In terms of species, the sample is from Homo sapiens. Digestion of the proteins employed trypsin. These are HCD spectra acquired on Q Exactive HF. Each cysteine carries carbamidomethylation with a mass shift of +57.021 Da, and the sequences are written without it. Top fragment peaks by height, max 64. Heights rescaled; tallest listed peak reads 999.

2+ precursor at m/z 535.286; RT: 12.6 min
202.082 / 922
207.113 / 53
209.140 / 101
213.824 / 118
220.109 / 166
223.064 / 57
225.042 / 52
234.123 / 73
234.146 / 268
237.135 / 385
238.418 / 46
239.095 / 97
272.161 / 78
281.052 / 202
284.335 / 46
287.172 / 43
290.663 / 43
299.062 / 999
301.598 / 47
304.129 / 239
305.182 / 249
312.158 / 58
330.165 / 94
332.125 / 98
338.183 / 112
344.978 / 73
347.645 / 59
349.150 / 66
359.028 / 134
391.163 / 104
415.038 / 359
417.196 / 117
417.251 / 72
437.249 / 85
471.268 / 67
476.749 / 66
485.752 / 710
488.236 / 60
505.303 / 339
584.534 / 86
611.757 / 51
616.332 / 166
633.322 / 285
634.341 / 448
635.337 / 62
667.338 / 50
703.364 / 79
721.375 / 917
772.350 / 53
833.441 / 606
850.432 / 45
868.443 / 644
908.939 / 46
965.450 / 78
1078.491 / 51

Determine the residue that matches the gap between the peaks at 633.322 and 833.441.
Subtraction gives 200.119, which matches the residue mass of lysine (K) with lactylation (200.116).

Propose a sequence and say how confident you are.
VHK[Lactyl]TDLER
Certainty: 0.90

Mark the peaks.
y7^2+	485.752
y6	833.441
b2	237.135
y5	633.322
internal-K[Lactyl]TD	417.196
a2	209.140
internal-TDL	330.165
b3	437.249
y3	417.251
y7-H2O^2+	476.749
internal-TDL-H2O	312.158

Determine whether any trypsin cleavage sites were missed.
Zero missed sites.

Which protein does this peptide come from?
Ataxin-3 (ATXN3, P54252), residues 204 to 211.